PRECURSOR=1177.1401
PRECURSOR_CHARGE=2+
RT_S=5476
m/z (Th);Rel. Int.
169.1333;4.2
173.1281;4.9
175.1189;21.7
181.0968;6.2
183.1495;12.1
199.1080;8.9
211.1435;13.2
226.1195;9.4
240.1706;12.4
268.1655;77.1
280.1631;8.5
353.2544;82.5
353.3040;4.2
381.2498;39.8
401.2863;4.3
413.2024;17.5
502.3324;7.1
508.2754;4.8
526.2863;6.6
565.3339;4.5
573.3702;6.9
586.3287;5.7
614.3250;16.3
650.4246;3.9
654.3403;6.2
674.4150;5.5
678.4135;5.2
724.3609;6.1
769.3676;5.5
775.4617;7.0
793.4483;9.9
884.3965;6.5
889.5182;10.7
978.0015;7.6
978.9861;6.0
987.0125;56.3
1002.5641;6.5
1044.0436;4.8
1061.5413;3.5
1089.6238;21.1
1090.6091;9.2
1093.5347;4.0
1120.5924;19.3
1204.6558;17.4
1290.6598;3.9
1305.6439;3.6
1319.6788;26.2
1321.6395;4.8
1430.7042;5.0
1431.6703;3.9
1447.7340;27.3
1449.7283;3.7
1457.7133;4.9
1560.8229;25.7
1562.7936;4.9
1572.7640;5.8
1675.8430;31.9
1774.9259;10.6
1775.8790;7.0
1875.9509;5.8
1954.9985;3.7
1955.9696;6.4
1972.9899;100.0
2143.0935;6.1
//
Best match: LPGIPTVDLQDDSLNTTATLIR
Certainty: 0.99
Modified residues: none
Elemental formula: C102H173N27O36
Theoretical neutral mass: 2352.2537 Da
Matched intensity: 84%
Bond coverage: 19 of 21
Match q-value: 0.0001
Species: Mus musculus
Measured neutral mass: 2352.266 Da
Interpreted peaks:
1972.9899  y18
353.2544  a4
268.1655  b3
987.0125  y18++
381.2498  b4
1675.8430  y15
1447.7340  y13
1319.6788  y12
1560.8229  y14
175.1189  y1
1089.6238  y10
1120.5924  y21++
413.2024  internal PTVD
1204.6558  y11
211.1435  b2
240.1706  a3
183.1495  a2
889.5182  y8
1774.9259  y16
793.4483  b8
199.1080  internal PT
978.0015  y18-H2O++
502.3324  y4
775.4617  y7
573.3702  y5
526.2863  internal PTVDL
1955.9696  y18-NH3
654.3403  internal PTVDLQ
181.0968  internal PT-H2O
724.3609  y13++
2143.0935  y20
1875.9509  y17
674.4150  y6
678.4135  b7
1430.7042  y13-NH3
565.3339  internal PGIPTV
401.2863  y3
650.4246  a7
1954.9985  y18-H2O

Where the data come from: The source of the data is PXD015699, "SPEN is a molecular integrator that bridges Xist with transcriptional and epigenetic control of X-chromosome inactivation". This sample is of Mus musculus origin. Proteins were proteolysed with trypsin. Setup: Q Exactive HF-X, HCD.